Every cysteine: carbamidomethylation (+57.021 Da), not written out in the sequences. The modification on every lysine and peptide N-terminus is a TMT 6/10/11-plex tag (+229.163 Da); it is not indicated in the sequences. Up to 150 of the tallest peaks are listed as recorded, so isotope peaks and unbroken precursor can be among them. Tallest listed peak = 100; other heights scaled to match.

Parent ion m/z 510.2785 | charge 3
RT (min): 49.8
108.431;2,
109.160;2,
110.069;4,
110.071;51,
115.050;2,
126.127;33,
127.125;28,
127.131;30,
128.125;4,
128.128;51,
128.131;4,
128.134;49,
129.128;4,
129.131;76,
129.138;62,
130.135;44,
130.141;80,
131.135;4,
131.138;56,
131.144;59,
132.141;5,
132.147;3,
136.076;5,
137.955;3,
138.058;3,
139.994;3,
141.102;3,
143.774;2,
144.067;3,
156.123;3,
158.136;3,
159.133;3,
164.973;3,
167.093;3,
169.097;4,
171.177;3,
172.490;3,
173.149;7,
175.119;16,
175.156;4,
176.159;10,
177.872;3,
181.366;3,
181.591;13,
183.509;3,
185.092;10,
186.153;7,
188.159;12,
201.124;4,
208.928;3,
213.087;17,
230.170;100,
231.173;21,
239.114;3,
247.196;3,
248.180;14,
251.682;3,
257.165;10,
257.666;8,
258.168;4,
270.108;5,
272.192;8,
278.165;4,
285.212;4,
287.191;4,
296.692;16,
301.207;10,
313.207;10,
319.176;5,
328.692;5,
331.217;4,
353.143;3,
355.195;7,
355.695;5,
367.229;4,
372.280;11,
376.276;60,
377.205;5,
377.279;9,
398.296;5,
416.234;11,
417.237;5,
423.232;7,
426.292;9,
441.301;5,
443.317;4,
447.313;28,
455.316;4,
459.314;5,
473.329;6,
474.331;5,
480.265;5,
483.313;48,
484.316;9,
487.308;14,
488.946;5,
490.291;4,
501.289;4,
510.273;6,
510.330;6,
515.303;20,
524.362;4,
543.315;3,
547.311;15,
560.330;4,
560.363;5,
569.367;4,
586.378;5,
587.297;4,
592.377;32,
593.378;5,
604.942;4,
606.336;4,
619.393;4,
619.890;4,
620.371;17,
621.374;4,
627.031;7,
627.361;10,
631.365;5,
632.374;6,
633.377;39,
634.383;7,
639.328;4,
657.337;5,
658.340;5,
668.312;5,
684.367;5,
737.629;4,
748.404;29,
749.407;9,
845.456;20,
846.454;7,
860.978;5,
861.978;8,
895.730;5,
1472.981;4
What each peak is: 110.07 immonium H; 126.13 tag reporter; 127.13 tag reporter; 127.13 tag reporter; 128.13 tag reporter; 128.13 tag reporter; 128.13 tag reporter; 128.13 tag reporter; 129.13 tag reporter; 129.13 tag reporter; 129.14 tag reporter; 130.14 tag reporter; 130.14 tag reporter; 131.14 tag reporter; 131.14 tag reporter; 131.14 tag reporter; 132.14 tag reporter M+1; 132.15 tag reporter M+1; 230.17 tag ion; 231.17 tag ion M+1; 270.11 int. PDG; 376.28 y1; 377.21 b1; 377.28 y1 M+1; 423.23 y6^2+; 426.29 b2-CH4SO; 447.31 y2; 483.31 b3-CH4SO; 484.32 b3-CH4SO M+1; 488.95 prec-CH4SO^3+; 490.29 b2; 547.31 b3; 620.37 b4-CH4SO; 621.37 b4-CH4SO M+1; 633.38 y4; 634.38 y4 M+1; 684.37 b4; 748.40 y5; 749.41 y5 M+1; 845.46 y6; 846.45 y6 M+1
Leading candidate: M[Oxidation]IGHPDGEAK
Probability: 99%
Mods: oxidation on M1; Formula: C60[13C]8H111N15[15N]2O20S; Precursor error: +1.0 ppm; Cleavages seen: 8 of 9; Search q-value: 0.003; Neutral mass: 1527.814 Da

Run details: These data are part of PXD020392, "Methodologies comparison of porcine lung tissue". Species sampled: Sus scrofa domesticus. Digested with trypsin. Precursors were fragmented using HCD; instrument: Orbitrap Fusion Lumos.